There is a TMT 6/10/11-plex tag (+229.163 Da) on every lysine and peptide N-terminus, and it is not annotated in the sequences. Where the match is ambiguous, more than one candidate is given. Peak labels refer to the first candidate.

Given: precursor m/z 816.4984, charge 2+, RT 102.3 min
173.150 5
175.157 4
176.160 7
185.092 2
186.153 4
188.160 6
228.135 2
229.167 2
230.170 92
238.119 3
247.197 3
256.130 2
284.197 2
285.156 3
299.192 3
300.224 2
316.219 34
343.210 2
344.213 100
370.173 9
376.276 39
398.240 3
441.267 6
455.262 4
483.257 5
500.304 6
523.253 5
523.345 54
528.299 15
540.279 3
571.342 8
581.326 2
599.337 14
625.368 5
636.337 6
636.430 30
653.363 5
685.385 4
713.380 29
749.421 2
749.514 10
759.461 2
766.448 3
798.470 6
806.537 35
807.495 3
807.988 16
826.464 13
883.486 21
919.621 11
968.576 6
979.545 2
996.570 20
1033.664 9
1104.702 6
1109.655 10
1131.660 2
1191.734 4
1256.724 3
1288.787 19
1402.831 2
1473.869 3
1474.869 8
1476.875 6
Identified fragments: b1 344.213, tag ion 230.170, y2 523.345, y1 376.276, y5 806.537, a1 316.219, y3 636.430, b5 713.380, b7 883.486, b8 996.570, y10 1288.787, parent-NH3 2+ 807.988, b3 528.299, b4 599.337, b6 826.464, y6 919.621, y4 749.514, b9 1109.655, internal PSAN 370.173, y7 1033.664, a4 571.342, b2 441.267, a6 798.470, y8 1104.702, a8 968.576, a3 500.304, internal PSANL 483.257, a5 685.385, y9 1191.734, internal PSANLG 540.279, parent-H2O 2+ 807.495, internal NLGL 398.240, b10 1256.724, internal PSA-H2O 238.119, internal NLG 285.156, internal PSA 256.130, internal PS 185.092, b8-NH3 979.545, internal NL 228.135, b4-H2O 581.326, internal LGL 284.197
Proposed sequence: NPSANLGLIFK
ID confidence: high, 99%
Alternative assignments: none close
Mass error: +0.6 ppm

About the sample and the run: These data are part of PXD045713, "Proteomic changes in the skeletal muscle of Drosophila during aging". organism=Drosophila melanogaster. Conditions of this sample: run type: fraction series; strain: w1118; material: thorax (skeletal muscle), male; mixed conditions: age 1 week and 8 weeks; fraction: 12. The proteins were cleaved with trypsin. Fragmentation: HCD; instrument: Orbitrap Fusion.